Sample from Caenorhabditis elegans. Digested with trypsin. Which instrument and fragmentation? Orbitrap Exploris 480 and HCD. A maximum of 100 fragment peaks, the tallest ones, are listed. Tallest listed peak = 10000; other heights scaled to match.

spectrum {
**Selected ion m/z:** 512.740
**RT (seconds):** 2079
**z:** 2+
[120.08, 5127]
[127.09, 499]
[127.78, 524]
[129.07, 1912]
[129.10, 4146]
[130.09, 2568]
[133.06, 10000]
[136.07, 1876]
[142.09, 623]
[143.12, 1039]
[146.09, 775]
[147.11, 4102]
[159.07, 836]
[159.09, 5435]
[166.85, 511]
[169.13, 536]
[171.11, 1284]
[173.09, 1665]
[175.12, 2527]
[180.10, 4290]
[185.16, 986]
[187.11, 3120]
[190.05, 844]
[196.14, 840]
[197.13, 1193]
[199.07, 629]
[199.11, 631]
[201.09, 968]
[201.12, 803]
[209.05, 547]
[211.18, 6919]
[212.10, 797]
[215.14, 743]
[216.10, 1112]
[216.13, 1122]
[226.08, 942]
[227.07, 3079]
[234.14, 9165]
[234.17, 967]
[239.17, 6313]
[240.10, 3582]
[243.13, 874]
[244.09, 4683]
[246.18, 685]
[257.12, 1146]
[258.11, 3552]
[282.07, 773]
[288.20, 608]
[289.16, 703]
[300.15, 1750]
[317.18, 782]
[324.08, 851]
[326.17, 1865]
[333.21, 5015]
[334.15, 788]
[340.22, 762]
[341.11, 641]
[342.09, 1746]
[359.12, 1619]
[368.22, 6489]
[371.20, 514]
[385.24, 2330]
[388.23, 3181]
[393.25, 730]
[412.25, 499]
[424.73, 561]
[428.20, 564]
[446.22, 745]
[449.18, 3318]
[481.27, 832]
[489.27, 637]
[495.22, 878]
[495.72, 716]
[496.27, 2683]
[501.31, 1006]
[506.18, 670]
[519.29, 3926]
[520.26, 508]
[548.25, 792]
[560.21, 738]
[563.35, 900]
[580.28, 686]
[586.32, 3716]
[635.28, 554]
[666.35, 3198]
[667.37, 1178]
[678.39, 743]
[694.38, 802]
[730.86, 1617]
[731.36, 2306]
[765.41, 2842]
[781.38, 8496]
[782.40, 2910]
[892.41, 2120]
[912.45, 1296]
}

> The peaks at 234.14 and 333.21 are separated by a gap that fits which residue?
Between the peaks lies a gap of 99.07, matching valine (V), for which the residue mass is 99.07.

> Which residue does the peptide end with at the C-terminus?
K, lysine.

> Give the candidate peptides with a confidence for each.
DQDFWVSK - 0.99

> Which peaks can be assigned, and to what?
147.11: y1
234.14: y2
333.21: y3
519.29: y4
666.35: y5
781.38: y6
244.09: b2
359.12: b3
506.18: b4
129.10: y1-18
130.09: y1-17
216.13: y2-18
892.41: y7-17
446.22: y7-18^2
226.08: b2-18
227.07: b2-17
341.11: b3-18
342.09: b3-17
216.10: a2
449.18: internal DFW
548.25: internal DFWV
120.08: imm(F)
159.09: imm(W)